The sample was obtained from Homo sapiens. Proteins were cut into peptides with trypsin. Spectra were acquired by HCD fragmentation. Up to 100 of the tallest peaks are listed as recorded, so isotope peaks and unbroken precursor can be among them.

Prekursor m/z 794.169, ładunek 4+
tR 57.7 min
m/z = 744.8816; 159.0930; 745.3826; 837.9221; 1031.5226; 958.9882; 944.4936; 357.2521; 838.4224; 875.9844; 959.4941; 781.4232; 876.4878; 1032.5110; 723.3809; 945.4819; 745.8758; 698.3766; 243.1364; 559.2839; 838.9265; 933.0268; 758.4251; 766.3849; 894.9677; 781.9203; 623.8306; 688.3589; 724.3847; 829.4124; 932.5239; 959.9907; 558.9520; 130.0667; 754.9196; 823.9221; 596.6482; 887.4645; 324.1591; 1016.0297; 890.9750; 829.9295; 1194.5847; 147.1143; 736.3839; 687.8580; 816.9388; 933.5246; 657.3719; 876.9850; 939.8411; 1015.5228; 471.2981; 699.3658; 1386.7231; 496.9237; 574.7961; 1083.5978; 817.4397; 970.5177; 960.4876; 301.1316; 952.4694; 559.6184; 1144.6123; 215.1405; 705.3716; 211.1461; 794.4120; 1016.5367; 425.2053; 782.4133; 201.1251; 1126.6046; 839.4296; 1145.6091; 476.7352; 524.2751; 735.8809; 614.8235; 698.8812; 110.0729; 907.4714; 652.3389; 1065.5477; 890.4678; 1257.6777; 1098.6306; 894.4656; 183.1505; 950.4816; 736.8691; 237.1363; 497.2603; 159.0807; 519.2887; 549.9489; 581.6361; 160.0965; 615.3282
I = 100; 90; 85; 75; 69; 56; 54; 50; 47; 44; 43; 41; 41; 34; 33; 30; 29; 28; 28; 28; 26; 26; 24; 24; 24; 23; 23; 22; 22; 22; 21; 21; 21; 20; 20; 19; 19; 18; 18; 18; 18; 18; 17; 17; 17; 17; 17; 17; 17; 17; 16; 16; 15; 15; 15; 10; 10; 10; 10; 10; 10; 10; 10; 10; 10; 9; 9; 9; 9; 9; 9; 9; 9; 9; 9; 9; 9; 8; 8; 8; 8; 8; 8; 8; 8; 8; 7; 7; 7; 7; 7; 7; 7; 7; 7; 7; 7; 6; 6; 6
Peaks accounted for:
- 147.1143: y1
- 357.2521: y3
- 471.2981: y4
- 657.3719: y5
- 758.4251: y6
- 887.4645: y7
- 944.4936: y8
- 1031.5226: y9
- 1144.6123: y10
- 1257.6777: y11
- 1386.7231: y12
- 237.1363: b2
- 723.3809: b6
- 623.8306: b11++
- 687.8580: b12++
- 744.8816: b13++
- 496.9237: b13+++
- 837.9221: b14++
- 558.9520: b14+++
- 894.4656: b15++
- 596.6482: b15+++
- 958.9882: b16++
- 1015.5228: b17++
- 1126.6046: y10-H2O
- 705.3716: b6-H2O
- 614.8235: b11-H2O++
- 735.8809: b13-H2O++
- 829.4124: b14-NH3++
- 950.4816: b16-NH3++
- 183.1505: int. PL-CO
- 201.1251: int. TV
- 211.1461: int. PL
- 215.1405: int. IE-CO
- 243.1364: int. IE
- 301.1316: int. NW
- 324.1591: int. PPE
- 425.2053: int. PPET
- 524.2751: int. PPETV
- 652.3389: int. PPETVQ
- 110.0729: immonium H
- 159.0930: immonium W
- 160.0965: immonium W 13C
- 497.2603: b13+++ 13C
- 559.2839: b14+++ 13C
- 559.6184: b14+++ 13C2
- 615.3282: b11-H2O++ 13C
- 688.3589: b12++ 13C
- 724.3847: b6 13C
- 745.3826: b13++ 13C
- 838.4224: b14++ 13C
- 838.9265: b14++ 13C2
- 839.4296: b14++ 13C3
- 959.4941: b16++ 13C
- 959.9907: b16++ 13C2
- 960.4876: b16++ 13C3
- 1016.0297: b17++ 13C
- 1016.5367: b17++ 13C2
- 1145.6091: y10 13C
Interpretation: HVKETQPPETVQNWIELLSGETWNPLK, 0.99
Chemical formula: C144H221N37O44 | Theoretical neutral mass: 3172.6193 Da | Bonds covered: 17 of 26 | Taxon: Homo sapiens | Neutral mass: 3172.647 Da | Stretches of unproven order: H1-V2, K3-Q6, P7-V11, P25-L26